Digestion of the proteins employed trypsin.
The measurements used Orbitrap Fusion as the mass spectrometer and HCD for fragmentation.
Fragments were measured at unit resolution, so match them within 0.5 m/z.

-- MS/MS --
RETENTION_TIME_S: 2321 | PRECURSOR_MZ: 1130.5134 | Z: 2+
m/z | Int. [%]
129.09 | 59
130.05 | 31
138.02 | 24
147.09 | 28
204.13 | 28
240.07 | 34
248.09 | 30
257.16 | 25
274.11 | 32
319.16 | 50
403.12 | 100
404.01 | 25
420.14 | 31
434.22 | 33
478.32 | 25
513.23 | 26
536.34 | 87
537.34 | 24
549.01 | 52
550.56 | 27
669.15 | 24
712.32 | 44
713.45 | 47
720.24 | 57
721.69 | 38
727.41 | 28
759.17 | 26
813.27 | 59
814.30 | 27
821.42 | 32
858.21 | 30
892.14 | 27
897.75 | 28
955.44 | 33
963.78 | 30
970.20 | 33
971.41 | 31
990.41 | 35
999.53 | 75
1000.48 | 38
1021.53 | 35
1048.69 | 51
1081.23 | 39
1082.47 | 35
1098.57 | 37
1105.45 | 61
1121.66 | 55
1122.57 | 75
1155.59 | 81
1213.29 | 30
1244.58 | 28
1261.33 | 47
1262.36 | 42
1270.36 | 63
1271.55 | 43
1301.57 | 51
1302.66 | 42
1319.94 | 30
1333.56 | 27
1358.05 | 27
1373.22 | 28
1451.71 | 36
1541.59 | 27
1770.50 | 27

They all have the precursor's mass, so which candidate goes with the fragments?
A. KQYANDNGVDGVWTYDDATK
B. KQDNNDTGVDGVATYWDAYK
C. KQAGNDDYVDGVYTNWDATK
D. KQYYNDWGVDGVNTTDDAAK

Answer A: KQYANDNGVDGVWTYDDATK.

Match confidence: very high, 99%
Fragment ions: 147.09 [y1] | 248.09 [y2] | 319.16 [y3] | 434.22 [y4] | 549.01 [y5] | 712.32 [y6] | 813.27 [y7] | 999.53 [y8] | 1098.57 [y9] | 1155.59 [y10] | 1270.36 [y11] | 257.16 [b2] | 420.14 [b3] | 720.24 [b6] | 990.41 [b9] | 1105.45 [b10] | 129.09 [y1-H2O] | 240.07 [b2-NH3] | 403.12 [b3-NH3] | 1244.58 [b12-NH3] | 1121.66 [parent-H2O^2] | 404.01 [b3-NH3+i] | 814.30 [y7+i] | 1000.48 [y8+i] | 1271.55 [y11+i]